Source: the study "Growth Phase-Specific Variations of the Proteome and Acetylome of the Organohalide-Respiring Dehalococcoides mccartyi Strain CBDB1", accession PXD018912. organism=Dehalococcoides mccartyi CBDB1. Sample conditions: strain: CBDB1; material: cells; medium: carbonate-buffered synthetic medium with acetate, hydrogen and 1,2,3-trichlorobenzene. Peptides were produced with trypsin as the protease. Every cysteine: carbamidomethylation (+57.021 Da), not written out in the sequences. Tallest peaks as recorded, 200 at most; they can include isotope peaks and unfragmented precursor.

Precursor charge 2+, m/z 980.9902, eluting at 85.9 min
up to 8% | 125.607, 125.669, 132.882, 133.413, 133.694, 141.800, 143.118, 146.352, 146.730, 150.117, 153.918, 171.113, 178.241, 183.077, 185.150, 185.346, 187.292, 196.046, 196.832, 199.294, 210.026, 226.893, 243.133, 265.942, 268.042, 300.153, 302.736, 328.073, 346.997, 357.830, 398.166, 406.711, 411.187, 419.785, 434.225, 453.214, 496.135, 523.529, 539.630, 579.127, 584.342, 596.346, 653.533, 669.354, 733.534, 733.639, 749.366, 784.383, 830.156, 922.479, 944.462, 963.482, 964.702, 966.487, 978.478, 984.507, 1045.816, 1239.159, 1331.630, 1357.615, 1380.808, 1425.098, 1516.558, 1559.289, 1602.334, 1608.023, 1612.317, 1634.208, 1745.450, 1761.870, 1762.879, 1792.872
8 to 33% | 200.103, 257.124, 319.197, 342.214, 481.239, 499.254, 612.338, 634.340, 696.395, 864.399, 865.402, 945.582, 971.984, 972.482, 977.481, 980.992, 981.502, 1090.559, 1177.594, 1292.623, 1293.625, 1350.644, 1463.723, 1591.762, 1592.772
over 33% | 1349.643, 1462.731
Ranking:
1) AQGLEIGDSLIDDSLDTAK, probability 0.99
Modified residues: none | Explained intensity: 67% | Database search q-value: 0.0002 | Source protein: Phosphoglycerate kinase (pgk, A0A916KM93) | Organism: Dehalococcoides mccartyi
Fragment ions: 143.118 internal GL-CO, 171.113 internal GL, 183.077 b2-NH3, 200.103 b2, 243.133 internal LE, 257.124 b3, 300.153 internal GLE, 319.197 y3, 434.225 y4, 481.239 b5-H2O, 499.254 b5, 584.342 a6, 612.338 b6, 634.340 y6, 669.354 b7, 749.366 y7, 784.383 b8, 864.399 y8, 865.402 y8 iso1, 966.487 b10-H2O, 971.984 p-H2O++, 972.482 p-H2O++ iso1, 977.481 y9, 978.478 y9 iso1, 980.992 p++, 981.502 p++ iso1, 984.507 b10, 1090.559 y10, 1177.594 y11, 1292.623 y12, 1293.625 y12 iso1, 1331.630 y13-H2O, 1349.643 y13, 1350.644 y13 iso1, 1462.731 y14, 1463.723 y14 iso1, 1591.762 y15, 1592.772 y15 iso1, 1761.870 y17, 1762.879 y17 iso1